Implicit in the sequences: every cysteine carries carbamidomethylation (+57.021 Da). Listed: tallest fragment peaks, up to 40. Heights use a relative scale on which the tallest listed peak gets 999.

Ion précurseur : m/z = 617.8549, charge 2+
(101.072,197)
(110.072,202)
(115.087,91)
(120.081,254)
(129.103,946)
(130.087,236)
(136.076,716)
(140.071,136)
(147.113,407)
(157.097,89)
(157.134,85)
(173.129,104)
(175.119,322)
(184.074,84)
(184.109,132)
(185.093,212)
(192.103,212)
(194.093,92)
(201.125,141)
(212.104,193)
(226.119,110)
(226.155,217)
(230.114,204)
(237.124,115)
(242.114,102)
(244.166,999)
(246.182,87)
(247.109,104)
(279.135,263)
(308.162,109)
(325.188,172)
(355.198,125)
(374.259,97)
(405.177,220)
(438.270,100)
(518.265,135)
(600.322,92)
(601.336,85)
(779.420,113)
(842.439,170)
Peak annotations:
101.072 → a1
129.103 → y1-H2O
130.087 → y1-NH3
136.076 → immonium Y
147.113 → y1
212.104 → b2-H2O
226.155 → y2-H2O
230.114 → b2
244.166 → y2
325.188 → b3-H2O
438.270 → b4-H2O
601.336 → b5-H2O
779.420 → y7
Plausible peptides:
1. QTLLYSATIPK [high]
Calculated mass: 1233.6969 Da
Precursor error: -1.3 ppm
Share of listed intensity explained: 54%
Backbone bonds with an ion: 4 of 10
Source protein: ATP-dependent RNA helicase cyt-19, mitochondrial (cyt-19, Q1K8F7)
Protein positions: 271-281
Organism: Neurospora crassa
Neutral mass: 1233.695 Da

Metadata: The material is from Neurospora crassa. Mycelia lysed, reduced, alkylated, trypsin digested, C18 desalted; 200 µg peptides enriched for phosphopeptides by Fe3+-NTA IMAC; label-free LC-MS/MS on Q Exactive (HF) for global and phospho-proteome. Experimental condition: strain: FGSC 2489; genotype: wild type; medium: Vogel's salts, pre-grown on 2% sucrose; treatment: D-xylose; dose: 2 mM; time: 2 minute. Protein digestion was performed with trypsin.